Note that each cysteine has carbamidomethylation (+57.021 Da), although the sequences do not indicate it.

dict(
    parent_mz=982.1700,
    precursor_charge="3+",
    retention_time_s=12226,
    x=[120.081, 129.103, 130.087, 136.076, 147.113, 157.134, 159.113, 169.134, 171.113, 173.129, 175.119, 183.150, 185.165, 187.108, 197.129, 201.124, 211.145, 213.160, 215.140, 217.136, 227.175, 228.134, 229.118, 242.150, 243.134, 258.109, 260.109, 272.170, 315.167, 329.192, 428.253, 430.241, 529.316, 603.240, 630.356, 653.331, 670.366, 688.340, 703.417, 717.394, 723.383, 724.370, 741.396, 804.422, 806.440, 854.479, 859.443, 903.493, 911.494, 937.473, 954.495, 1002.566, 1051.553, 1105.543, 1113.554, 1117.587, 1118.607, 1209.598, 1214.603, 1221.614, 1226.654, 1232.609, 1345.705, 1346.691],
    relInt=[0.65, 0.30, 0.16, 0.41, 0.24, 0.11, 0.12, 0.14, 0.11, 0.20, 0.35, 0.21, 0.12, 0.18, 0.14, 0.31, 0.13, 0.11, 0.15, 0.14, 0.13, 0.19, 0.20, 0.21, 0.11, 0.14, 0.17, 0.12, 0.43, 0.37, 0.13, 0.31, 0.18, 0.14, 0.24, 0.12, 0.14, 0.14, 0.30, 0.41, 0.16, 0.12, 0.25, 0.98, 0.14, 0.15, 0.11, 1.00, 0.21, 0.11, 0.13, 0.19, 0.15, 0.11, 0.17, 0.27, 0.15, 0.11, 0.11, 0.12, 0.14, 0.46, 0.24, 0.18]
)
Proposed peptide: SVQIQNALGSDIIMQLDDVVSSTVTGPR isolated at M+1
Estimated probability: 0.70
Could also be: SVQIQNALGSDIIMQ[Deamidated]LDDVVSSTVTGPR - 0.20
The 1 Da shift has two readings: isotope or deamidation.
Source protein: Queuine tRNA-ribosyltransferase catalytic subunit 1 (QTRT1, Q9BXR0)
Position in protein: 143-170
Taxon: Homo sapiens
Annotated peaks (best match):
| m/z | ion |
|---|---|
| 159.113 | a2 |
| 171.113 | internal-LG |
| 173.129 | internal-TV-CO |
| 175.119 | y1 |
| 187.108 | b2 |
| 201.124 | internal-TV |
| 227.175 | internal-II |
| 228.134 | internal-VQ |
| 229.118 | internal-DI |
| 242.150 | internal-QI |
| 260.109 | internal-MQ |
| 272.170 | y2 |
| 315.167 | b3 |
| 329.192 | y3 |
| 428.253 | b4 |
| 430.241 | y4 |
| 529.316 | y5 |
| 630.356 | y6 |
| 653.331 | b6-NH3 |
| 717.394 | y7 |
| 723.383 | b7-H2O |
| 724.370 | b7-NH3 |
| 741.396 | b7 |
| 804.422 | y8 |
| 854.479 | b8 |
| 859.443 | y16++ |
| 903.493 | y9 |
| 911.494 | b9 |
| 1002.566 | y10 |
| 1113.554 | b11 |
| 1117.587 | y11 |
| 1209.598 | b12-NH3 |
| 1214.603 | y12-H2O |
| 1226.654 | b12 |
| 1232.609 | y12 |
| 1345.705 | y13 |

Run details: Sample origin: Homo sapiens. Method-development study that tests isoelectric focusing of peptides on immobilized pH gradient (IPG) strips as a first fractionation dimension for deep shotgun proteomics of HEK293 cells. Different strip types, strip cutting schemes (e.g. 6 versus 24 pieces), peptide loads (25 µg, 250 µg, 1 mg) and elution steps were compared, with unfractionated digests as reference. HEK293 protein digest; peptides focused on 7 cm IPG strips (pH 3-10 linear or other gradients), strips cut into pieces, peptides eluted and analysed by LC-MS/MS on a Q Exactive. Experimental condition: run type: fraction series; strain: HEK293; material: cells; dose: 250 µg peptide; fraction: 03. The sample was digested using trypsin. Fragmentation mode: HCD.